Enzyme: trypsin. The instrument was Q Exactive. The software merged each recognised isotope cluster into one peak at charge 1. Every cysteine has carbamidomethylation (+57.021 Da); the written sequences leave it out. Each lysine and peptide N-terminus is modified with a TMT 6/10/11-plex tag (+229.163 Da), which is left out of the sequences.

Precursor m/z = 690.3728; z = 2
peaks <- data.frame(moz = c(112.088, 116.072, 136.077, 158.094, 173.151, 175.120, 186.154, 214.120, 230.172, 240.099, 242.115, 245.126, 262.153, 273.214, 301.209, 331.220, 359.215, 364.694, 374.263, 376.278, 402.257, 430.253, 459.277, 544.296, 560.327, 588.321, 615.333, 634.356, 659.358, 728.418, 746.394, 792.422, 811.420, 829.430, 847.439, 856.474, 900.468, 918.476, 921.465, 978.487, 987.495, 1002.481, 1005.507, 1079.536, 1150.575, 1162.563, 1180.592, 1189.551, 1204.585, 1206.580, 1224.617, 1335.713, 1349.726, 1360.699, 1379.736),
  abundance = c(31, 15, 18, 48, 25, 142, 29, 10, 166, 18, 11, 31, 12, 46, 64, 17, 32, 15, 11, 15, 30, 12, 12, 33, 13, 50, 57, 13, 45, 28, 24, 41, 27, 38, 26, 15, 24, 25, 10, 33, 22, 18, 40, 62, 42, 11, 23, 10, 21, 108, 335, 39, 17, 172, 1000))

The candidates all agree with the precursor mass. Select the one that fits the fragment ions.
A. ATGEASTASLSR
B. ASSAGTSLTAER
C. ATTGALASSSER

(A)

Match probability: 0.99
Assignments: y(1) (175.120), y(2) (262.153), y(6) (634.356), y(8) (792.422), y(9) (921.465), y(10) (978.487), y(11) (1079.536), b(1) (301.209), b(2) (402.257), b(3) (459.277), b(4) (588.321), b(5) (659.358), b(6) (746.394), b(7) (847.439), b(8) (918.476), b(9) (1005.507), y(1)-NH3 (158.094), y(2)-NH3 (245.126), b(7)-H2O (829.430), b(8)-H2O (900.468), b(9)-H2O (987.495), a(1) (273.214), a(2) (374.263), a(4) (560.327), p (1379.736), immonium R-NH3 (112.088), cleaved tag (230.172)